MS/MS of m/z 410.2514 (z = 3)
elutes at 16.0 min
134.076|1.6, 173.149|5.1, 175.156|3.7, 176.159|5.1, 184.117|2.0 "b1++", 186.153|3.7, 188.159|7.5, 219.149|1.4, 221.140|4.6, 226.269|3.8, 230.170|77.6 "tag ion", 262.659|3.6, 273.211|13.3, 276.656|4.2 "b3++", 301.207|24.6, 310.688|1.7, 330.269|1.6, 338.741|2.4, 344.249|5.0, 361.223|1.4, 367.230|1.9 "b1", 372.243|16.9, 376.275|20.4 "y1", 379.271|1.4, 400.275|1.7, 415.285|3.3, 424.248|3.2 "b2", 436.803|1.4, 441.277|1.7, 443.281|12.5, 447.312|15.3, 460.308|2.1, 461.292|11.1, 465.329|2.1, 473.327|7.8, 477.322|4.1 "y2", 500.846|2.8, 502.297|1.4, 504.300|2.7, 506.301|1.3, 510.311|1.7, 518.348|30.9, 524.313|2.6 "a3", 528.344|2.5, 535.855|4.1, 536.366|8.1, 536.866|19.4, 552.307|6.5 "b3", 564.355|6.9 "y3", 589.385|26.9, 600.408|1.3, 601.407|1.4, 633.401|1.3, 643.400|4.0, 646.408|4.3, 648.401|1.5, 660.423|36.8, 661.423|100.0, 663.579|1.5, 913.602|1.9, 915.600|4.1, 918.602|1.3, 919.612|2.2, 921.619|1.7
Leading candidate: [+229.1629]-HGQISTK[+229.1629]
How sure: 95%
Alternative assignments: n/a
Modified residues: a TMT 6/10/11-plex tag on the N-terminus and a TMT 6/10/11-plex tag on K7; Chemical formula: C48[13C]8H95N13[15N]2O15; Theoretical neutral mass: 1227.7341 Da; Precursor mass error: -1.4 ppm; Share of listed intensity explained: 23%; Cleavages seen: 6 of 6; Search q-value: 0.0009; Protein: F-BAR domain only protein 2 (FCHO2, Q0JRZ9); Residues: 27-33; Observed mass: 1227.732 Da

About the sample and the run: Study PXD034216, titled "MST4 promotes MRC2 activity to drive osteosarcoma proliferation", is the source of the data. The biological material was derived from Homo sapiens. The sample: strain: SaOS-2; material: osteosarcoma cells; tmt mix: MST4 overexpression and empty vector control, three replicates each. Digestion protease: trypsin. How were the spectra acquired? On Orbitrap Fusion, using HCD.